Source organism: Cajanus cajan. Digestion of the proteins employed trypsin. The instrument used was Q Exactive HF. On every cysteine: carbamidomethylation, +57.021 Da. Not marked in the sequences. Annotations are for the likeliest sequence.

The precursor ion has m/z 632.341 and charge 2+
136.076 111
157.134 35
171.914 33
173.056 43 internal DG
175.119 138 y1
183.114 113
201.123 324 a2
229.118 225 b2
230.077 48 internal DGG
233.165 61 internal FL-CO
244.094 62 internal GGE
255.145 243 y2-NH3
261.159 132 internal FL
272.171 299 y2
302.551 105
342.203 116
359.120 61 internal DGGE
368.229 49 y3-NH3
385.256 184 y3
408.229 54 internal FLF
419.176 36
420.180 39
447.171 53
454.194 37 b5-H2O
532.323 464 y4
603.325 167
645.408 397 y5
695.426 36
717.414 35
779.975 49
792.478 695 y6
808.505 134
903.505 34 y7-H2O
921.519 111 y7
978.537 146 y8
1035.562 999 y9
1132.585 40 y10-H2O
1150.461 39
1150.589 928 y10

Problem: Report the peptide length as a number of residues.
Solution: The peptide is 11 residues long.

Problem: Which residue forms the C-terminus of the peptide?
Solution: That is arginine (R).

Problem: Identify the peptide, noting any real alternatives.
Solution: IDGGEFLFLPR (prob. 99%)

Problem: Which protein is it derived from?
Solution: UBX domain-containing protein 1 (KK1_043293, A0A151QZH5), residues 376 to 386.

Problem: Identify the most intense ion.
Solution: m/z 1035.562: y9, the last 9 residues (GGEFLFLPR), charge 1+.